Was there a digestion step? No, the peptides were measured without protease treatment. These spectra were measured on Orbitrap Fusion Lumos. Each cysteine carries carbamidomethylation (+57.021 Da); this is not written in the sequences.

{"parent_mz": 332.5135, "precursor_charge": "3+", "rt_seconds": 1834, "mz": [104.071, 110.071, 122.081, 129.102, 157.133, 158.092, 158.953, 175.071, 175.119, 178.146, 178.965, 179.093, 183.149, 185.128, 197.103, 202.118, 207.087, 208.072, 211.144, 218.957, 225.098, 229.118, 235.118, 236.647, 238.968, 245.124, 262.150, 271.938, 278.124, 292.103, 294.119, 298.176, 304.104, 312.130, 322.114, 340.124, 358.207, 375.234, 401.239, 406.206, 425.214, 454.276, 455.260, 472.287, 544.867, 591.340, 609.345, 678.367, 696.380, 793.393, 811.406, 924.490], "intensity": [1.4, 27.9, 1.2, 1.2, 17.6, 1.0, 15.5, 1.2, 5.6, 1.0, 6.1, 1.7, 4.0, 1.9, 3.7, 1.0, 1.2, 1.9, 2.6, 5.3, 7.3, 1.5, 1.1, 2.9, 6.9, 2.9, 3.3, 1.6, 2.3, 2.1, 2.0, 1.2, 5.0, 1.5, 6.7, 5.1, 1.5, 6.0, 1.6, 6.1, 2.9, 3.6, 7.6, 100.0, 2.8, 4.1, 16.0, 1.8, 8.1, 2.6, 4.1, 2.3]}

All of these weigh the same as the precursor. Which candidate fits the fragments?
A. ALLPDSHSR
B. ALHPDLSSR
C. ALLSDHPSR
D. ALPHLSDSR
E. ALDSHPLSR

E.

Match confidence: 0.99
Peaks accounted for: {"H immonium": 110.071, "a2": 157.133, "y1-NH3": 158.092, "y1": 175.119, "int PL-CO": 183.149, "b2": 185.128, "int SH-CO": 197.103, "int SH-H2O": 207.087, "int PL": 211.144, "int SH": 225.098, "int LD": 229.118, "int HP": 235.118, "y4++": 236.647, "y2-NH3": 245.124, "y2": 262.150, "int PLS": 298.176, "int DSH-H2O": 322.114, "int DSH": 340.124, "y3-NH3": 358.207, "y3": 375.234, "y7++": 406.206, "y4-H2O": 454.276, "y4-NH3": 455.260, "y4": 472.287, "y5-H2O": 591.340, "y5": 609.345, "y6-H2O": 678.367, "y6": 696.380, "y7-H2O": 793.393, "y7": 811.406, "y8": 924.490}